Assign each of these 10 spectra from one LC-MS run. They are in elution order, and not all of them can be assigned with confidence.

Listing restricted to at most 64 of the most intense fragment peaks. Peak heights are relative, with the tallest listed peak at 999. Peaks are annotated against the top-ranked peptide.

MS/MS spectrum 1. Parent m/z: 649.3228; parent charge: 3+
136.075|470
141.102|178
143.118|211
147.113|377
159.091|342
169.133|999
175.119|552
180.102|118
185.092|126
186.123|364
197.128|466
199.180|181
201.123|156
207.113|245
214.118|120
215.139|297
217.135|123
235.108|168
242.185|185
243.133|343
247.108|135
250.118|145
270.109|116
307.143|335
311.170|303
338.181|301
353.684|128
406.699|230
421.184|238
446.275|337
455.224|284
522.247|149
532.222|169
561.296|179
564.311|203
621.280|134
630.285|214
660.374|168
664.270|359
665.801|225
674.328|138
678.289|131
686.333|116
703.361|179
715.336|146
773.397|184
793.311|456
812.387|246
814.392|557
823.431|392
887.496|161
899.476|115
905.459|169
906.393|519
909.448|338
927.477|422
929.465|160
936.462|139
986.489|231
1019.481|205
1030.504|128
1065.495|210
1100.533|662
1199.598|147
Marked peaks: 147.113 = y1, 307.143 = y2, 421.184 = y3, 664.270 = y5, 793.311 = y6, 906.393 = y7, 1019.481 = y8, 186.123 = b1, 686.333 = b5, 814.392 = b6, 927.477 = b7, 532.222 = y4-NH3, 141.102 = b2-H2O(2+), 899.476 = a7
Best match: (cam)-KLEEEQIILEDQNC(cam)K
Certainty: about even, 50%
Not ruled out: K(cam)LEEEQIILEDQNC(cam)K (less likely, 25%)
The doubt is over which residue is modified.
Neutral mass: 1944.947 Da

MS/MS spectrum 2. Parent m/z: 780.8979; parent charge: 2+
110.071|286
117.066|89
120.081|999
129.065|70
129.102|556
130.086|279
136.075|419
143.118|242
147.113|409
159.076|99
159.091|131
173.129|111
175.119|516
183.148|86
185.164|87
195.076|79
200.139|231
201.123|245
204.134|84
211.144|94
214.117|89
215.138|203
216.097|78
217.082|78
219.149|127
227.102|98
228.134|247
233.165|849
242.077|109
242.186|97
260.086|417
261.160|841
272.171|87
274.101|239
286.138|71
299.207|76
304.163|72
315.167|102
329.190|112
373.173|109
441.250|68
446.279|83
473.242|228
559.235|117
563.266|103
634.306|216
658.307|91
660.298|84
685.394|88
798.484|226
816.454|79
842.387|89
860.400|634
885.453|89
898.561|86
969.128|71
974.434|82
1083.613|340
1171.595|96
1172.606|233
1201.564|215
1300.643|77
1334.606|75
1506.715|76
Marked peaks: 147.113 = y1, 563.266 = y4, 634.306 = y5, 860.400 = y7, 974.434 = y8, 1201.564 = y11, 1300.643 = y12, 261.160 = b2, 129.102 = y1-H2O, 130.086 = y1-NH3, 315.167 = y2-H2O, 842.387 = y7-H2O, 233.165 = a2, 214.117 = int(VGG), 228.134 = int(GGL), 304.163 = int(FVG), 120.081 = imm(F)
Best match: IFVGGLNPEATEE(cam)K
Certainty: more likely than not, 70%
Neutral mass: 1559.781 Da

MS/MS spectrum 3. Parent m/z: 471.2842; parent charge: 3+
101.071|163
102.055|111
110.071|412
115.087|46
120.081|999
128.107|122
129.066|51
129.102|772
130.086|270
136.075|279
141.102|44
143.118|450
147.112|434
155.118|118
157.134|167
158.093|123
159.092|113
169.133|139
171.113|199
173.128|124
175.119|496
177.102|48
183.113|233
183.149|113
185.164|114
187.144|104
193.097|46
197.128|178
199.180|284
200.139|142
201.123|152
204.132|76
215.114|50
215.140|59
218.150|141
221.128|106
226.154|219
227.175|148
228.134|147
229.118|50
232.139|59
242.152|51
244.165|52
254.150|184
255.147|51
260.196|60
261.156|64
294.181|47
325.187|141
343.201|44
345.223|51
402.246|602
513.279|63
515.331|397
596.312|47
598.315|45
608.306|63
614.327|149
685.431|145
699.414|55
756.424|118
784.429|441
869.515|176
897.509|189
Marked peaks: 175.119 = y1, 232.139 = y2, 345.223 = y3, 402.246 = y4, 515.331 = y5, 685.431 = y7, 171.113 = b1, 513.279 = b4, 614.327 = b5, 784.429 = b7, 897.509 = b8, 158.093 = y1-NH3, 215.114 = y2-NH3, 596.312 = b5-H2O, 143.118 = a1, 869.515 = a8, 228.134 = int(GLG), 102.055 = imm(E)
Best match: (cam)-IRGETLGIIGLGR
Certainty: more likely than not, 80%
Neutral mass: 1410.831 Da

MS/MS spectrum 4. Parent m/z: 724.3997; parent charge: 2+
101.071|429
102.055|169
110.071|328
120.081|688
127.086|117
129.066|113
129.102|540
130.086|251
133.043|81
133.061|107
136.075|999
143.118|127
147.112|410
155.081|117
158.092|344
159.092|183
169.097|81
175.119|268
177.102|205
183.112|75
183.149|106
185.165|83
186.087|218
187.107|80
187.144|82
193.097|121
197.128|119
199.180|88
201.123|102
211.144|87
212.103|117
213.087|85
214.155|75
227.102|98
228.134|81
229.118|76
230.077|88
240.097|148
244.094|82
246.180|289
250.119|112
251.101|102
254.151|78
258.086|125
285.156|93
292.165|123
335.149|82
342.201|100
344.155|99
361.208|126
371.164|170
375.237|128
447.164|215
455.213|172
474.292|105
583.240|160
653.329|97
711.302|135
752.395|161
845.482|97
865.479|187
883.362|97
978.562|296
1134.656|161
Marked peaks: 175.119 = y1, 375.237 = y3, 653.329 = y5, 752.395 = y6, 865.479 = y7, 978.562 = y8, 1134.656 = y10, 186.087 = b2, 371.164 = b4, 158.092 = a2, 285.156 = int(QGV), 101.071 = imm(Q), 136.075 = imm(Y)
Best match: (cam)-GAQGVILVYDVTR
Certainty: more likely than not, 70%
Neutral mass: 1446.785 Da

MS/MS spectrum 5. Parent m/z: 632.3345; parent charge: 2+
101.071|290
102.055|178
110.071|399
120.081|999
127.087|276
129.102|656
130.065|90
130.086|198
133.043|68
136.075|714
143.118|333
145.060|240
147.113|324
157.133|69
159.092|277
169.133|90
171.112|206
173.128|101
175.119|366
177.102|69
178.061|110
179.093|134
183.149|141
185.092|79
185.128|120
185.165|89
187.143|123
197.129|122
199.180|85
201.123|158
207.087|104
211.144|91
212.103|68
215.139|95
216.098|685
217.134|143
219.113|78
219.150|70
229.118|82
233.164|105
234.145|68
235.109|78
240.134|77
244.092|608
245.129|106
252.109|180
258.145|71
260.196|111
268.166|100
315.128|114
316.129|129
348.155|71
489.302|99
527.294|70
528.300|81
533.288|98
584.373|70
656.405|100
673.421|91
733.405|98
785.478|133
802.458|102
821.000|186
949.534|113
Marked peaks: 147.113 = y1, 260.196 = y2, 489.302 = y5, 673.421 = y7, 802.458 = y8, 949.534 = y9, 244.092 = b2, 315.128 = b3, 129.102 = y1-H2O, 130.086 = y1-NH3, 584.373 = y6-H2O, 145.060 = a1, 216.098 = a2, 348.155 = int(AFE), 102.055 = imm(E), 120.081 = imm(F)
Best match: (cam)-DAAFEALGTALK
Certainty: more likely than not, 65%
Not ruled out: D(cam)AAFEALGTALK (less likely, 5%)
The doubt is over which residue is modified.
Neutral mass: 1262.654 Da

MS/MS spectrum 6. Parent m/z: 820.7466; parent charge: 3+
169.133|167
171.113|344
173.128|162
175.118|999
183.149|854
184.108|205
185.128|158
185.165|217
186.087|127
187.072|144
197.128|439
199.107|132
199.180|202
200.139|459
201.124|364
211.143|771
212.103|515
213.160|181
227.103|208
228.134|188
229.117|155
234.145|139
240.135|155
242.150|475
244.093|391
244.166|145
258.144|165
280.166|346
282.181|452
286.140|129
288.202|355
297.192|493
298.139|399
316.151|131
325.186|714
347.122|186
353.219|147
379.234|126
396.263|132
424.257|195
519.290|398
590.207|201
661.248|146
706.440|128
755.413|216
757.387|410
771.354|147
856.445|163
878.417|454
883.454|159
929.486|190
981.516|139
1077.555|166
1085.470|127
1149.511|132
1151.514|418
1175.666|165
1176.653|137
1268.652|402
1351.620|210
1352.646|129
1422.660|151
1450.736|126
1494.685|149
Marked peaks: 234.145 = y2, 878.417 = y7, 1151.514 = y10, 1351.620 = y12, 1422.660 = y13, 212.103 = b2, 325.186 = b3, 424.257 = b4, 757.387 = b7, 184.108 = a2, 297.192 = a3, 396.263 = a4, 240.135 = int(SLG-H2O), 258.144 = int(SLG), 282.181 = int(PIA), 353.219 = int(PIAA)
Best match: (cam)-GPLVFGEPIAASLGTDGTHYWSK
Certainty: about even, 40%
Neutral mass: 2459.218 Da

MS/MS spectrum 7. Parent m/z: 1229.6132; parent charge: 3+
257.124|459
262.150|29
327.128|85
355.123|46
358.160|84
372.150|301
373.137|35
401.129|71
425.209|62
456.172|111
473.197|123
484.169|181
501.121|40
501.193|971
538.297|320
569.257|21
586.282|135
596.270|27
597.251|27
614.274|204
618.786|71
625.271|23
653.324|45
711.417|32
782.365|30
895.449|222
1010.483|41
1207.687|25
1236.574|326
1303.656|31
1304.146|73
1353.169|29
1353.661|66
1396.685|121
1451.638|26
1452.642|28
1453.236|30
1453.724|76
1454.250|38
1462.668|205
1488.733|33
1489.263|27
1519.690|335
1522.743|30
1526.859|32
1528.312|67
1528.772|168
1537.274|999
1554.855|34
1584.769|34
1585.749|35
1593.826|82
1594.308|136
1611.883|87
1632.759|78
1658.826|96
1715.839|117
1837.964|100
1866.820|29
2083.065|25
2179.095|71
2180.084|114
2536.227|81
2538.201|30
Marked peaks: 262.150 = y2, 425.209 = y3, 538.297 = y4, 653.324 = y5, 1010.483 = y8, 1236.574 = y10, 618.786 = y10(2+), 1462.668 = y12, 1519.690 = y13, 1632.759 = y14, 1353.169 = y24(2+), 1488.733 = y27(2+), 1537.274 = y28(2+), 1593.826 = y29(2+), 1715.839 = y31(2+), 257.124 = b2, 372.150 = b3, 501.193 = b4, 614.274 = b5, 782.365 = b7, 895.449 = b8, 1396.685 = b26(2+), 1453.236 = b27(2+), 1528.772 = y28-NH3(2+), 355.123 = b3-NH3, 484.169 = b4-NH3, 596.270 = b5-H2O, 597.251 = b5-NH3, 473.197 = a4, 586.282 = a5, 358.160 = int(DEI), 373.137 = int(QDE), 1353.661 = y24(2+) 13C
Best match: (cam)-AQDEIPALSVSRPQTGLSFLGPEPEDLEDLYSR
Certainty: more likely than not, 70%
Neutral mass: 3685.818 Da

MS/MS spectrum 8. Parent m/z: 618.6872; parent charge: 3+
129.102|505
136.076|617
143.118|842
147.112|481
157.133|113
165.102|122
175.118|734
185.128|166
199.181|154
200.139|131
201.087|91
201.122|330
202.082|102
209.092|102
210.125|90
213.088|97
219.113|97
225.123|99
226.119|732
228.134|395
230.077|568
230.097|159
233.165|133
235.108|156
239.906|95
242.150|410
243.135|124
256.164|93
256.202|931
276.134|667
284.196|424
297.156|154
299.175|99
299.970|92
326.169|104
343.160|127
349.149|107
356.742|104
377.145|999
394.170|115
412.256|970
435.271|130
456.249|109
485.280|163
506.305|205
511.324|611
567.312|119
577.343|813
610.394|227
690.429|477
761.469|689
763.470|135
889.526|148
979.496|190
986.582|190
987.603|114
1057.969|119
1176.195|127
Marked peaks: 175.118 = y1, 435.271 = y3, 506.305 = y4, 577.343 = y5, 690.429 = y6, 761.469 = y7, 889.526 = y8, 986.582 = y9, 284.196 = b2, 412.256 = b3, 511.324 = b4, 610.394 = b5, 485.280 = y9-NH3(2+), 143.118 = a1, 256.202 = a2, 157.133 = int(AL-CO), 185.128 = int(AL), 200.139 = int(QV-CO), 219.113 = int(AF), 226.119 = int(PQ), 228.134 = int(QV), 242.150 = int(LQ), 256.164 = int(ALA), 297.156 = int(PQA), 456.249 = int(QVVE)
Best match: (cam)-LLQVVEEPQALAAFLR
Certainty: more likely than not, 70%
Neutral mass: 1853.040 Da

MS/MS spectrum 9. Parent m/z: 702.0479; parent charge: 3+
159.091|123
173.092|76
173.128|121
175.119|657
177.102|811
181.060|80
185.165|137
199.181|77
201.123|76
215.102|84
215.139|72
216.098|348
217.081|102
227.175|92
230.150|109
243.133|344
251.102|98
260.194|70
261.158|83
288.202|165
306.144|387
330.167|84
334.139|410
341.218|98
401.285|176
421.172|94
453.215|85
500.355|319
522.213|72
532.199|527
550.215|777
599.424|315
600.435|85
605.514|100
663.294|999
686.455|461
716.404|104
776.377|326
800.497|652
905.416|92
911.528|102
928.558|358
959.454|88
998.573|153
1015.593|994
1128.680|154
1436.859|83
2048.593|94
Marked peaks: 175.119 = y1, 288.202 = y2, 401.285 = y3, 500.355 = y4, 599.424 = y5, 686.455 = y6, 800.497 = y7, 928.558 = y8, 1015.593 = y9, 1128.680 = y10, 334.139 = b2, 421.172 = b3, 550.215 = b4, 663.294 = b5, 776.377 = b6, 905.416 = b7, 911.528 = y8-NH3, 998.573 = y9-NH3, 532.199 = b4-H2O, 177.102 = a1, 306.144 = a2, 173.128 = int(IS-CO), 199.181 = int(IL-CO), 201.123 = int(IS), 215.139 = int(EI-CO), 216.098 = int(SQ), 217.081 = int(ES), 227.175 = int(IL), 243.133 = int(EI), 330.167 = int(SEI)
Best match: (cam)-FESEILEAISQNSVVIIR
Certainty: more likely than not, 75%
Neutral mass: 2103.122 Da

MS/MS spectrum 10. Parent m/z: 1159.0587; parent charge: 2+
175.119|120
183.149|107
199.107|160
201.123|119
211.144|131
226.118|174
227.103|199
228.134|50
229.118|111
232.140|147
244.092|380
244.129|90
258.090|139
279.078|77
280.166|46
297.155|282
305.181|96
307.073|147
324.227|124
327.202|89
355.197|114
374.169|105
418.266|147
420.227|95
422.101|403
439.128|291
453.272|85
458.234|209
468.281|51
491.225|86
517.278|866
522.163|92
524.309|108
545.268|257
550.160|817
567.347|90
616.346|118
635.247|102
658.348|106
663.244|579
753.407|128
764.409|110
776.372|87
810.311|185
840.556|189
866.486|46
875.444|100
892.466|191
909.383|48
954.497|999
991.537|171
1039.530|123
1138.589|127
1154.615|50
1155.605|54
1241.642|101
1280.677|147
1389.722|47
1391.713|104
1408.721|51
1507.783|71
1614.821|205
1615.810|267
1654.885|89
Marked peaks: 420.227 = y3, 517.278 = y4, 616.346 = y5, 753.407 = y6, 866.486 = y7, 1280.677 = y10, 1654.885 = y13, 307.073 = b2, 422.101 = b3, 550.160 = b4, 663.244 = b5, 810.311 = b6, 909.383 = b7, 1391.713 = y11-NH3, 279.078 = a2, 522.163 = a4, 635.247 = a5
Best match: C(pyrocam)YDQLFVQWDLLHVPC(cam)LK
Certainty: more likely than not, 75%
Neutral mass: 2316.103 Da

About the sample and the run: Derived from Homo sapiens. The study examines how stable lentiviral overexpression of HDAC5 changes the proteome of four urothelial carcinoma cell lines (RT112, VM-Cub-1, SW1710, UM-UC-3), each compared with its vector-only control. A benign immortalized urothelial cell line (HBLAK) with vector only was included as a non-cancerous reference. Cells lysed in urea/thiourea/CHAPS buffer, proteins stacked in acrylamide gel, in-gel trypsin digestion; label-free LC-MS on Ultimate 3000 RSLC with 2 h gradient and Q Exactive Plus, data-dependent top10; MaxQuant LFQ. Proteins were digested with trypsin. The technique used to fragment the peptides was HCD.